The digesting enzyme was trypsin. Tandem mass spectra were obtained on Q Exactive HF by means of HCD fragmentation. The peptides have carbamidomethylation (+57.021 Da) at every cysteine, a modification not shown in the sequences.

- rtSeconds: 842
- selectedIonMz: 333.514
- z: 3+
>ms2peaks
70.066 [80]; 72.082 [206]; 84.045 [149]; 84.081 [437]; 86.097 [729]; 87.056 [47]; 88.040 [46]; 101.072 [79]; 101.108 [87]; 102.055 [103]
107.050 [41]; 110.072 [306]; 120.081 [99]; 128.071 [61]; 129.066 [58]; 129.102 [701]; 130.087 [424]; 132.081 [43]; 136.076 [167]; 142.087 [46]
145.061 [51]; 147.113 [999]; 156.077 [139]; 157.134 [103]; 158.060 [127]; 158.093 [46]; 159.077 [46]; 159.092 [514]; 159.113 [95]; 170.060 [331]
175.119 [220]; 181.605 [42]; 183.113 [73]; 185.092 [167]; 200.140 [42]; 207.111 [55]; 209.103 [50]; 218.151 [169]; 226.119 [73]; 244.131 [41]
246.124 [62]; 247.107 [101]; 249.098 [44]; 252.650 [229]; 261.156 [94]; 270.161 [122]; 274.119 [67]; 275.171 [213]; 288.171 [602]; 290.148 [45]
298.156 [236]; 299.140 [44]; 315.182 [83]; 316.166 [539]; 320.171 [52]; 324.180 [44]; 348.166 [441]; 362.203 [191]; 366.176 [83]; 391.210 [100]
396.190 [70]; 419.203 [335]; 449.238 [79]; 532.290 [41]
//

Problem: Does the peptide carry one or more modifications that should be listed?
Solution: No, none.

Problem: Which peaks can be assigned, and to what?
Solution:
72.082: imm(V)
84.045: imm(E-H2O)
84.081: imm(K-NH3)
86.097: imm(L/I)
101.108: imm(K)
102.055: a1
110.072: imm(H)
129.102: y1-H2O
130.087: y1-NH3
147.113: y1
181.605: y4^2
200.140: y2-H2O
218.151: y2
275.171: y3
348.166: b3-H2O
362.203: y4
366.176: b3
419.203: b4-H2O
449.238: y5
532.290: b5-H2O

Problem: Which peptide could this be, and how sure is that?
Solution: EVHALSSGAK
Certainty: almost certain
Runners-up: -

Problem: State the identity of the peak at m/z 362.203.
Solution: The peak at m/z 362.203 is the ion y4, which here means the last 4 residues (SGAK), charge 1+.

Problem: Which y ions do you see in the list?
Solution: y1, y2, y3, y4 and y5.